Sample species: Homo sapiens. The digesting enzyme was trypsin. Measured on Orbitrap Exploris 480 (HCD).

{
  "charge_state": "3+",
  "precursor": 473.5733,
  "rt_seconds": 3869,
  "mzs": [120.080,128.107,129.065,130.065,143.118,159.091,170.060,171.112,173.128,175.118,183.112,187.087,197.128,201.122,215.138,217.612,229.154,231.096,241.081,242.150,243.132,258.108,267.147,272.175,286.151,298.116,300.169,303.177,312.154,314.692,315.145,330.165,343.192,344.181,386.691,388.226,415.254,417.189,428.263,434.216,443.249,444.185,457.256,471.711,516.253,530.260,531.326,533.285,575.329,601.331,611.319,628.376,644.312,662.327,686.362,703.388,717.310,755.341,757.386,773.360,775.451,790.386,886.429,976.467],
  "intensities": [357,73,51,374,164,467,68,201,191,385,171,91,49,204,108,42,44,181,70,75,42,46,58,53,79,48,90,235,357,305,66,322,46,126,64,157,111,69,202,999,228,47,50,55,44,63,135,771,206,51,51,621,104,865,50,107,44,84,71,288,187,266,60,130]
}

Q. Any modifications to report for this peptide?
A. Negative.

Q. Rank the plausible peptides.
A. VTEIWQEVMQR
Probability correct: 0.99

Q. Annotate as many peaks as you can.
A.
159.091  imm W
173.128  a2
175.118  y1
183.112  b2-H2O
201.122  b2
215.138  internal EI-CO
217.612  y3²⁺
231.096  internal TE
243.132  internal EI
258.108  internal QE
267.147  y4²⁺
272.175  internal IW-CO
286.151  y2-NH3
300.169  internal IW
303.177  y2
312.154  b3-H2O
315.145  internal WQ
330.165  b3
344.181  internal TEI
386.691  y6-H2O²⁺
415.254  a4
417.189  y3-NH3
434.216  y3
443.249  b4
444.185  internal WQE
516.253  y4-NH3
530.260  internal TEIW
533.285  y4
611.319  b5-H2O
644.312  y5-H2O
662.327  y5
757.386  b6
773.360  y6-NH3
790.386  y6
886.429  b7
976.467  y7